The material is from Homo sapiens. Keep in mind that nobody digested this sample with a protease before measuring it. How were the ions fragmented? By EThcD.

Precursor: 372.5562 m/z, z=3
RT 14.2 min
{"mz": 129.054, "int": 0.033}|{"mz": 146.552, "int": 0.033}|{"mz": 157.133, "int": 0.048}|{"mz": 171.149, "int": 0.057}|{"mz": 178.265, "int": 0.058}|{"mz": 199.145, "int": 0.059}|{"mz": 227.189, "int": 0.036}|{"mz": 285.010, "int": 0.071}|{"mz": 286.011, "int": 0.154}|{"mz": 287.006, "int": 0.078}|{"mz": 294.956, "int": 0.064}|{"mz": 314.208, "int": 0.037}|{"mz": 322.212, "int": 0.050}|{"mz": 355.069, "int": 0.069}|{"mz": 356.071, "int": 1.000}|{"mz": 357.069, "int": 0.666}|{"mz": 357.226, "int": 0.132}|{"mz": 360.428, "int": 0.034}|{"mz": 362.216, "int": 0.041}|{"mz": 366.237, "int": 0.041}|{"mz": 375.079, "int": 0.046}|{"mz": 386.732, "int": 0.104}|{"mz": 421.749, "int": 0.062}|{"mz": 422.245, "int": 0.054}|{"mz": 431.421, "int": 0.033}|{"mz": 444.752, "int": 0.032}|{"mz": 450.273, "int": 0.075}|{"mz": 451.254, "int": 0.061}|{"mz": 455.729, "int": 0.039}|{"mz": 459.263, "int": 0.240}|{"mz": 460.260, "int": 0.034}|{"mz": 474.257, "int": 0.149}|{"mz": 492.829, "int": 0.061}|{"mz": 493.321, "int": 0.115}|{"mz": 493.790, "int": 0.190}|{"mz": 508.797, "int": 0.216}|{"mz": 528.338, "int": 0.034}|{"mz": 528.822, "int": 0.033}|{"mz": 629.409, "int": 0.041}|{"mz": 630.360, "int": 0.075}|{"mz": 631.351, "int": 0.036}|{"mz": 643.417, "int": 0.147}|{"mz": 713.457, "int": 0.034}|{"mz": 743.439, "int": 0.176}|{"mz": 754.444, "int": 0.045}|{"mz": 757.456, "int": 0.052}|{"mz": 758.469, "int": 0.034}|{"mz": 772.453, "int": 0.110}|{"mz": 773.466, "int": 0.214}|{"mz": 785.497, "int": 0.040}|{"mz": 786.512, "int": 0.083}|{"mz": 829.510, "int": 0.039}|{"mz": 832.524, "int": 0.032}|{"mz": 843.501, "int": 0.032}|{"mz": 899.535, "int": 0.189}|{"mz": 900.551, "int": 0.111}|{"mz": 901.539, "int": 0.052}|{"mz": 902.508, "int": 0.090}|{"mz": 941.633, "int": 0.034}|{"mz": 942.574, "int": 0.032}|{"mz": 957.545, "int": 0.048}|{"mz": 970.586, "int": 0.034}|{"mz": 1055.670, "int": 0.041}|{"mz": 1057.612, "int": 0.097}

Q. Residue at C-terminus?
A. Lysine, K.

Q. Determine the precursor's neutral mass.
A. Neutral mass = 3 × (m/z − 1.00728) = 1114.647 Da.

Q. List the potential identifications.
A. VVEERIRSK
Certainty: confident

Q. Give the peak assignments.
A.
  171.149 a2
  199.145 b2
  322.212 z5++
  357.226 int IRS
  386.732 z6++
  450.273 c7++
  451.254 z7++
  459.263 y7++
  474.257 c4
  493.790 c8++
  508.797 y8++
  630.360 c5
  643.417 z5
  743.439 c6
  772.453 z6
  773.466 z6+H
  899.535 c7
  902.508 z7+H

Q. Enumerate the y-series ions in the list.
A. y7 and y8.